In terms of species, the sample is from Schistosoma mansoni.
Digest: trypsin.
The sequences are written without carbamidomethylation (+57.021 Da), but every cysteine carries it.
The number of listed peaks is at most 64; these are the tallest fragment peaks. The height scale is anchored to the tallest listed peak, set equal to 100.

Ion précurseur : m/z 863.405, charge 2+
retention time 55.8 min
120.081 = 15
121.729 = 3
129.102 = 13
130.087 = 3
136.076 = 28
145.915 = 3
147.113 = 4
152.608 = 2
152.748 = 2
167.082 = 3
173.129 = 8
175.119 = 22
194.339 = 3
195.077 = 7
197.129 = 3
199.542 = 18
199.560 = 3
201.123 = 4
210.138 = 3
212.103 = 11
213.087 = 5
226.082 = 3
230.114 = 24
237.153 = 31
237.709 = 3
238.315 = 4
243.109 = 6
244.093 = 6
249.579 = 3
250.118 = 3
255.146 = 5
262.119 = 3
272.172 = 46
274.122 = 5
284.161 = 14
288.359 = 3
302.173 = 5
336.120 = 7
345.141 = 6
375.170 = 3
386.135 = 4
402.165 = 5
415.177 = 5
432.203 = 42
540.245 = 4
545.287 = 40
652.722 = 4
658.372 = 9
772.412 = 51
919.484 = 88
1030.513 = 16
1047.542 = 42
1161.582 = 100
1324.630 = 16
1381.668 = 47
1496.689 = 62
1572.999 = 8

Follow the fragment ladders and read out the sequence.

In neutral form, the 2+ precursor at m/z 863.405 has a mass of 1724.795 Da.

y ladder, starting at 19.018 for water plus a proton, read from the C-terminus:
y1 175.119: +156.101 = R
y2 272.172: +97.053 = P
y3 432.203: +160.031 = C(+57.02)
y4 545.287: +113.084 = L/I
y5 658.372: +113.085 = L/I
y6 772.412: +114.040 = N
y7 919.484: +147.072 = F
y8 1047.542: +128.058 = Q
y9 1161.582: +114.040 = N
y11 1381.668: +220.086 = a gap that fits G + Y (order open)
y12 1496.689: +115.021 = D
The whole peptide (MH+) lies 229.11 above the last y ion, matching a gap that fits Q + T (order open)

b series, read from the N-terminus, beginning at a proton (1.007):
b2 230.114: +229.107 = a gap that fits Q + T (order open)
b3 345.141: +115.027 = D
b4 402.165: +57.024 = G

From b 402.165, y 1161.582 and the neutral mass: 163.06 = Y

That gives (229.107 Da)DGYNQFNLLCPR; these steps do not settle the rest. Each L may be isoleucine.

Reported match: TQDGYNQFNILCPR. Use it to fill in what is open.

- TQ: calculated 229.106, observed 229.107
Calculated mass 1724.794 Da; observed 1724.795 Da.

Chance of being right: 99%
What each peak is: 175.119 [y(1)+], 272.172 [y(2)+], 432.203 [y(3)+], 545.287 [y(4)+], 658.372 [y(5)+], 772.412 [y(6)+], 919.484 [y(7)+], 1047.542 [y(8)+], 1161.582 [y(9)+], 1381.668 [y(11)+], 1496.689 [y(12)+], 230.114 [b(2)+], 345.141 [b(3)+], 402.165 [b(4)+], 255.146 [y(2)-NH3+], 415.177 [y(3)-NH3+], 1030.513 [y(8)-NH3+], 212.103 [b(2)-H2O+], 213.087 [b(2)-NH3+], 243.109 [internal-NQ], 244.093 [internal-QD], 262.119 [internal-FN], 274.122 [internal-LC], 336.120 [internal-DGY], 120.081 [imm(F)], 136.076 [imm(Y)]